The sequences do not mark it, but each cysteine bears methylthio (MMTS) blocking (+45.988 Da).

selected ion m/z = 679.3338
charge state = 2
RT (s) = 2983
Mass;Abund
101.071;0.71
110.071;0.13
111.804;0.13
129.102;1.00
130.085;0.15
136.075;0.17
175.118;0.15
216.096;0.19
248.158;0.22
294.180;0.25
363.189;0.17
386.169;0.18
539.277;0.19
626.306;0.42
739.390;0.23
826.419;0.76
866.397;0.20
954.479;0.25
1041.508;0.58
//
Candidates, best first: {"TSQSQSLSGSTFK": "confident"}
Modified residues: none
Mass error: +0.7 ppm
Share of listed intensity explained: 78%
From protein: Putative cyclin-dependent kinase inhibitor SPL2 (SPL2, P38839)
Residues: 85-97
Observed mass: 1356.653 Da
Peak assignments:
imm. Q: 101.071
y1-H2O: 129.102
y1-NH3: 130.085
internal SQ: 216.096
y2: 294.180
y5: 539.277
y6: 626.306
y7: 739.390
y8: 826.419
y9: 954.479
y10: 1041.508

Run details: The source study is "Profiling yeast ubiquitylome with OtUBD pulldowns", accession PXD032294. Organism: Saccharomyces cerevisiae. Sample conditions: material: whole cell lysate, affinity pulldown eluate; medium: YPD; time: mid-exponential phase. Digestion of the proteins employed trypsin. The peptides were measured on Q Exactive.